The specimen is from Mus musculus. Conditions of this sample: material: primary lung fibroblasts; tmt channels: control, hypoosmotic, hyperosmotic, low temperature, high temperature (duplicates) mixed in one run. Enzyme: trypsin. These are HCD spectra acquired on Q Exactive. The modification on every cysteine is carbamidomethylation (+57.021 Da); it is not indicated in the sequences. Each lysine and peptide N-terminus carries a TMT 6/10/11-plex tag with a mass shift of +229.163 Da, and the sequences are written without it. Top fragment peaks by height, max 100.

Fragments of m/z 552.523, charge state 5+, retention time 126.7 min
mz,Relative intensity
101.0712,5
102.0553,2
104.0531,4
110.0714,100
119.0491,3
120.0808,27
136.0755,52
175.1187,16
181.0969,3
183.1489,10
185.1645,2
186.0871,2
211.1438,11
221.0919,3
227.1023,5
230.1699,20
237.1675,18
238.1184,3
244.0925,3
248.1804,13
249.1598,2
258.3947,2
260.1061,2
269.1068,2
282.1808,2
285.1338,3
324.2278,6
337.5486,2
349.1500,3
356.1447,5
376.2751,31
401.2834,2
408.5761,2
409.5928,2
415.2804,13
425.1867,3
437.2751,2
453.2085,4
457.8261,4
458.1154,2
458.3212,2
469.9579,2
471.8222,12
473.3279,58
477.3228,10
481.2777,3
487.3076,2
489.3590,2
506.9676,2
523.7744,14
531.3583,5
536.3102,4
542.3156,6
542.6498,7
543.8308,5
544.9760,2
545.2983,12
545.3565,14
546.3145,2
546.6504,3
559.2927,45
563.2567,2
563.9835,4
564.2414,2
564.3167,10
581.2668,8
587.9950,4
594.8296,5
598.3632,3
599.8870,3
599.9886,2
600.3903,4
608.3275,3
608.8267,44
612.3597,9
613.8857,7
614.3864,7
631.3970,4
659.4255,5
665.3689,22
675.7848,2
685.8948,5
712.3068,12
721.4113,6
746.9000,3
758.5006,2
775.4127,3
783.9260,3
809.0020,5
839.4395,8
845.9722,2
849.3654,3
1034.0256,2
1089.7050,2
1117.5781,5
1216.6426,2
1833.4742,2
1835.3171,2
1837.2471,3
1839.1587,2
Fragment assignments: 473.33: y2, 136.08: immonium Y, 559.29: b10++, 608.83: b11++, 376.28: y1, 665.37: b12++, 230.17: intact tag, 237.17: y2++, 523.77: b9++, 839.44: b15++, 324.23: internal PLL, 101.07: immonium Q, 659.43: y4, 1117.58: b10, 349.15: internal YGQ, 746.90: b13++, 775.41: b14++, 758.50: y5, 1216.64: b11
Best candidate: SRPSSASSGAVLYGQPLLVSVPK [99%]
Modifications: only the fixed ones
Elemental formula: C118[13C]8H210N30[15N]2O36
Matched intensity: 42%
Protein match: Ubiquitin carboxyl-terminal hydrolase 4 (Usp4, P35123)
Precursor neutral mass: 2757.579 Da
Likely interfering peptide: KIELFHYQDGAFHMQYDR (5+, m/z 552.09): 175.12: y1, 453.21: y3, 581.27: y4, 712.31: y5, 849.37: y6, 1089.71: b5